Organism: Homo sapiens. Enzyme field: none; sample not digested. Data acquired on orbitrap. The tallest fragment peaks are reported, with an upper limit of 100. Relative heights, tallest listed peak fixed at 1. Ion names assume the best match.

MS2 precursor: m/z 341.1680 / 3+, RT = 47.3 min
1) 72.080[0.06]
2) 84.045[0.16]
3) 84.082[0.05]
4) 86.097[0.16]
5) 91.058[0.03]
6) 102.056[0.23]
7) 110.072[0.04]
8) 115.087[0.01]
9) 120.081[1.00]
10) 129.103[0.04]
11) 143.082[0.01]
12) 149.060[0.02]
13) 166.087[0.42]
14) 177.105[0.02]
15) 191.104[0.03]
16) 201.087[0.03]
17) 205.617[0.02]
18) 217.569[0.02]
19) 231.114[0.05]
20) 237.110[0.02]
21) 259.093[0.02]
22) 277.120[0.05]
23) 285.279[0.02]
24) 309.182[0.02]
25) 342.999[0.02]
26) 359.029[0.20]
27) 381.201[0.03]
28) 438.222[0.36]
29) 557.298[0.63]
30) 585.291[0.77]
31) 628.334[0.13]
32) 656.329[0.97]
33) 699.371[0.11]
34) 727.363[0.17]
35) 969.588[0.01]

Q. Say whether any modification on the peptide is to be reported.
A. No modifications to list.

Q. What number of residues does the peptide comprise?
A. Residues: 9.

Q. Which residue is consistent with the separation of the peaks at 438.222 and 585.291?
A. Gap 147.069: phenylalanine (F), residue mass 147.068.

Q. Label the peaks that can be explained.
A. {"y1 +F": 166.087, "b3 +RSH": 381.201, "b3^2": 191.104, "b4 +G": 438.222, "b5 +F": 585.291, "b6 +A": 656.329, "b7 +A": 727.363, "y2-H2O": 277.120, "a5": 557.298, "a6": 628.334, "a7": 699.371, "internal AA-CO": 115.087, "internal AA": 143.082, "internal AE": 201.087, "imm(E-H2O)": 84.045, "imm(E)": 102.056, "imm(H)": 110.072, "imm(F)": 120.081}

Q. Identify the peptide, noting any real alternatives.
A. RSHGFAAEF (very strong)

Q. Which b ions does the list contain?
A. b3, b4, b5, b6 and b7.

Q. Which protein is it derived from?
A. Double-stranded RNA-specific adenosine deaminase (ADAR, P55265), residues 736 to 744.

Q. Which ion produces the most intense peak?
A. It is imm(F) at m/z 120.081: the immonium ion of phenylalanine.

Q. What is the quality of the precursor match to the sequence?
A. Error in ppm: +4.3 (calculated m/z 341.1665).